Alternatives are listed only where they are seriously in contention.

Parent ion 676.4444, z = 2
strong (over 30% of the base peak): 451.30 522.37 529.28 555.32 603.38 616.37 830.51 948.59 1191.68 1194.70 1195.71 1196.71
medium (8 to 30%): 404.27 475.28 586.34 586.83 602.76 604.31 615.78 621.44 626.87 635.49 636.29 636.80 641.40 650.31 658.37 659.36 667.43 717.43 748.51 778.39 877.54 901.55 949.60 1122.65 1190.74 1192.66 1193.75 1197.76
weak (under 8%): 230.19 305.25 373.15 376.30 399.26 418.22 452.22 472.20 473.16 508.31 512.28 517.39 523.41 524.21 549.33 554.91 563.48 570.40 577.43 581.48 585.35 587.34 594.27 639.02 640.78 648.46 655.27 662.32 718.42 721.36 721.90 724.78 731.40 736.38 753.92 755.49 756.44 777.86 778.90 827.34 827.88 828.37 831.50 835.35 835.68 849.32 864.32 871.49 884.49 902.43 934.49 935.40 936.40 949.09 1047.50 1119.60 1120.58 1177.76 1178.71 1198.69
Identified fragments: 376.30 is a1 | 404.27 is b1 | 451.30 is y1 | 452.22 is y1+i | 475.28 is b2 | 522.37 is y2 | 523.41 is y2+i | 586.34 is b3-18 | 604.31 is b3 | 635.49 is y3 | 667.43 is precursor-18^2 | 717.43 is b4 | 718.42 is b4+i | 748.51 is y4 | 830.51 is b5 | 831.50 is b5+i | 877.54 is y5 | 901.55 is b6 | 902.43 is b6+i | 948.59 is y6
Call: (tmtpro)-VAELLAK(tmtpro) (secure, 99%)
Modifications: a TMTpro tag on the N-terminus and a TMTpro tag on K7 | Molecular formula: C50[13C]14H112N10[15N]4O16 | Precursor error: +0.8 ppm | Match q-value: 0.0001

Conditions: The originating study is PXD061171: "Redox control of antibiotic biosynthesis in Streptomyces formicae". Species sampled: Streptomyces formicae. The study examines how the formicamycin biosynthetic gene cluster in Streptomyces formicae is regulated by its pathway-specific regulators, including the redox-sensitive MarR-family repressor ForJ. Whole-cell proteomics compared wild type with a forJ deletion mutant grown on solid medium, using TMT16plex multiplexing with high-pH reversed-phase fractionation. Recorded for this sample: material: whole-cell biomass; medium: SFM agar; time: 5 days growth. Proteins were digested with trypsin. The mass spectrometer used was Orbitrap Eclipse, with CID as the fragmentation method. MS2 resolution: low (0.5 m/z tolerance).